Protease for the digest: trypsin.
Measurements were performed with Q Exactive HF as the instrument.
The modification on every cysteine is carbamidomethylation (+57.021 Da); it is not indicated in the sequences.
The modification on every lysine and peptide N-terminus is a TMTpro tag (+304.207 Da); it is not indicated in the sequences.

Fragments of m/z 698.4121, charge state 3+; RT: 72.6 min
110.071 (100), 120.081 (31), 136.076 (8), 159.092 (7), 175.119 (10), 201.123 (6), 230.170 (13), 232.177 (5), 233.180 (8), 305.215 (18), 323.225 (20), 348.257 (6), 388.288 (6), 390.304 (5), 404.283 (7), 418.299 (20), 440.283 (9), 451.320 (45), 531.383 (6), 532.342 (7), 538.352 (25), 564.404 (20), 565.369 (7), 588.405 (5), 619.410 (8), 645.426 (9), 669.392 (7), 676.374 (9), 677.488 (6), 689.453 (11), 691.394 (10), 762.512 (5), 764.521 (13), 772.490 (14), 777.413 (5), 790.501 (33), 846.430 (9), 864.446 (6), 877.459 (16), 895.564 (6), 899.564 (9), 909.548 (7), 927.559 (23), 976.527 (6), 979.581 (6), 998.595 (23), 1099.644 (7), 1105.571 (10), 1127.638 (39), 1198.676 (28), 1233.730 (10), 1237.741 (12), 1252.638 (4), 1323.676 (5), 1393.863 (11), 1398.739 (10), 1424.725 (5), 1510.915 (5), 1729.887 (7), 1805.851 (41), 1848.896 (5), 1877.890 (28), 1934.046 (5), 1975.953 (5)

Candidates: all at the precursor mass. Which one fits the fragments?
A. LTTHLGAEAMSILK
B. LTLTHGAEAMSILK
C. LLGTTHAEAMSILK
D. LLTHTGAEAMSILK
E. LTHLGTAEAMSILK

C - LLGTTHAEAMSILK. The b and y ions that match come to 10 for A, 10 for B, 14 for C, 11 for D and 10 for E.

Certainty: 0.99
Assignments:
110.071,imm H
201.123,internal SI
305.215,tag ion
390.304,a1
418.299,b1
451.320,y1
531.383,b2
564.404,y2
588.405,b3
677.488,y3
689.453,b4
764.521,y4
772.490,b5-H2O
790.501,b5
895.564,y5
899.564,a6
909.548,b6-H2O
927.559,b6
998.595,b7
1099.644,a8
1127.638,b8
1198.676,b9
1398.739,b11-H2O